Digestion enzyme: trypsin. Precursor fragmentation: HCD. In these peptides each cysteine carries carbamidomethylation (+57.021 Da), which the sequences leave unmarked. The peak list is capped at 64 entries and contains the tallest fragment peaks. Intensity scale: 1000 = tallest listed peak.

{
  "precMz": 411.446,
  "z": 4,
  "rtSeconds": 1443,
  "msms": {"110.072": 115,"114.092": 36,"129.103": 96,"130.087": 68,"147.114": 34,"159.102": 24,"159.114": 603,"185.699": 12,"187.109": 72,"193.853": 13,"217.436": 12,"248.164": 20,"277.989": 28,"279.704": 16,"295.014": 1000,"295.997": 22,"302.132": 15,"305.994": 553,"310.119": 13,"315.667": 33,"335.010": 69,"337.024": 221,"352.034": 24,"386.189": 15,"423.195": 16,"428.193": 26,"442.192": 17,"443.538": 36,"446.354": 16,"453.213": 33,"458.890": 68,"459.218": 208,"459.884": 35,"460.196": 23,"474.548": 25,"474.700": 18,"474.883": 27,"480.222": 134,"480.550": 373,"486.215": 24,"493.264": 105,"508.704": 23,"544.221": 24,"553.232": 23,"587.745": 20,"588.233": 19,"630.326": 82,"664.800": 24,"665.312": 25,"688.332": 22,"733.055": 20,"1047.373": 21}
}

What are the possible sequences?
SVQGDHEM(ox)IHSASTK
Probability: 99%

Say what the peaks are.
- 159.114: a2
- 110.072: immonium H
- 493.264: y5
- 129.103: y1-H2O
- 630.326: y6
- 187.109: b2
- 130.087: y1-NH3
- 443.538: y12 3+
- 147.114: y1
- 315.667: y6 2+
- 664.800: y12 2+
- 248.164: y2
- 386.189: y10 3+
- 310.119: internal GDH

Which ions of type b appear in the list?
b2.

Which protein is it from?
7-alpha-hydroxycholest-4-en-3-one 12-alpha-hydroxylase (CYP8B1, Q9UNU6), residues 115 to 129.

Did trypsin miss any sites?
No.